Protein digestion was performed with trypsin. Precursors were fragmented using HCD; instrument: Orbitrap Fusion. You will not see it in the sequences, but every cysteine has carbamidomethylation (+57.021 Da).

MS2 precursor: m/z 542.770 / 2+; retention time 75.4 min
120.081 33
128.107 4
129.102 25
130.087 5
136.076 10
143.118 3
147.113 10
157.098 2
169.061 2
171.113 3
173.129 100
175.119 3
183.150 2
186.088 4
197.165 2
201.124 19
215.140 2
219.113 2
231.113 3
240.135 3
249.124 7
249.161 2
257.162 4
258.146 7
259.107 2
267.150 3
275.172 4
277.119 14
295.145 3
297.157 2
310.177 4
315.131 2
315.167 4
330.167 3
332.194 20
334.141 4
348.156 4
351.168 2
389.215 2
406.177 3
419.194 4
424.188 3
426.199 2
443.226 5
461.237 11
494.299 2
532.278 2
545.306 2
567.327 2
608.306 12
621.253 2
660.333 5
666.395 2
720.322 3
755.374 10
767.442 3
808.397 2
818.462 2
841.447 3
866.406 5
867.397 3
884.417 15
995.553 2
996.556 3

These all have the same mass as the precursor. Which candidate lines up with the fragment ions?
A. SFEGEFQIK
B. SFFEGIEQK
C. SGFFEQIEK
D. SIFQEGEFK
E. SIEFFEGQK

E. In terms of matched b and y ions, the counts are 1 for A, 2 for B, 1 for C, 3 for D and 9 for E.

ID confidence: very high
Fragment matches: {"120.081": "Imm-F", "129.102": "y1-18", "130.087": "y1-17", "147.113": "y1", "173.129": "a2", "186.088": "internal-GQ", "201.124": "b2", "249.124": "internal-EF-28", "257.162": "y2-18", "258.146": "y2-17", "259.107": "internal-EF-18", "267.150": "internal-FF-28", "275.172": "y2", "277.119": "internal-EF", "295.145": "internal-FF", "315.131": "internal-EGQ", "315.167": "y3-17", "330.167": "b3", "332.194": "y3", "334.141": "internal-FEG", "406.177": "internal-EFF-18", "424.188": "internal-EFF", "443.226": "y4-18", "461.237": "y4", "608.306": "y5", "755.374": "y6", "866.406": "y7-18", "867.397": "y7-17", "884.417": "y7"}